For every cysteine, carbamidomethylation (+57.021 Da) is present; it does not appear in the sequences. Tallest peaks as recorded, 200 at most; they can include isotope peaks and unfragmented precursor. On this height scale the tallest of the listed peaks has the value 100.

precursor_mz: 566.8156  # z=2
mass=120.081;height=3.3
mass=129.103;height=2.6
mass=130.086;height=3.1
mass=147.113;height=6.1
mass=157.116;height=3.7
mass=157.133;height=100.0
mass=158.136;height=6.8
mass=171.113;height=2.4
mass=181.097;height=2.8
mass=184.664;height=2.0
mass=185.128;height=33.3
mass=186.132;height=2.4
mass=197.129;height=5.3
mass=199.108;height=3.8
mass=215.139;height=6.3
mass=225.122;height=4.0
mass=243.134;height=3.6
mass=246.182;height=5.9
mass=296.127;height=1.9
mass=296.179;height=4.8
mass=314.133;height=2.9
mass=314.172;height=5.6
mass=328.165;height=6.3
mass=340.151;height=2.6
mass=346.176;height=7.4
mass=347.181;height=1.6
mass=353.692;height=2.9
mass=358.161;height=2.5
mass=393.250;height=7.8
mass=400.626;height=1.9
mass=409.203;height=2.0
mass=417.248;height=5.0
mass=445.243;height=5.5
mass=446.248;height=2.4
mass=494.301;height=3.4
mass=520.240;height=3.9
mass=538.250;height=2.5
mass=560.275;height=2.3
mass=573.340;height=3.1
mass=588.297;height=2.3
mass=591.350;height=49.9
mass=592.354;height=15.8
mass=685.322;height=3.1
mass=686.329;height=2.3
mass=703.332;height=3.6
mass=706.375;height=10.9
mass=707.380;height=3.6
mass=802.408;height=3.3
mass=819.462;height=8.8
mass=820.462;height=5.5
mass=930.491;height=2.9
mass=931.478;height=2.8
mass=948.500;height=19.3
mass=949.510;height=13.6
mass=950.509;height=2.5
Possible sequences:
1. AIELDPTFVK, probability 0.99
Mods: none; Elemental formula: C53H85N11O16; Calculated monoisotopic mass: 1131.6176 Da; Explained intensity: 89%; Bonds covered: 8 of 9; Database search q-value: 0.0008; Stretches of unproven order: A1-I2
Peaks accounted for:
120.081: imm. F
129.103: y1-H2O
130.086: y1-NH3
147.113: y1
157.133: a2
158.136: a2 13C
171.113: internal PT-CO
181.097: internal PT-H2O
185.128: b2
186.132: b2 13C
199.108: internal PT
215.139: internal IE-CO
225.122: internal IE-H2O
243.134: internal IE
246.182: y2
296.179: y5++
314.133: internal DPT
314.172: b3
328.165: internal PTF-H2O
340.151: internal ELD-H2O
346.176: internal PTF
347.181: internal PTF 13C
353.692: y6++
358.161: internal ELD
393.250: y3
445.243: internal PTFV
446.248: internal PTFV 13C
494.301: y4
573.340: y5-H2O
591.350: y5
592.354: y5 13C
706.375: y6
707.380: y6 13C
819.462: y7
820.462: y7 13C
930.491: y8-H2O
931.478: y8-NH3
948.500: y8
949.510: y8 13C
950.509: y8 13C2

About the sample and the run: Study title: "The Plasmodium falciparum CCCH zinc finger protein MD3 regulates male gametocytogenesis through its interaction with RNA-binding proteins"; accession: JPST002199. The sample: organism: Plasmodium falciparum. Protein digestion was performed with trypsin. Fragmentation by HCD.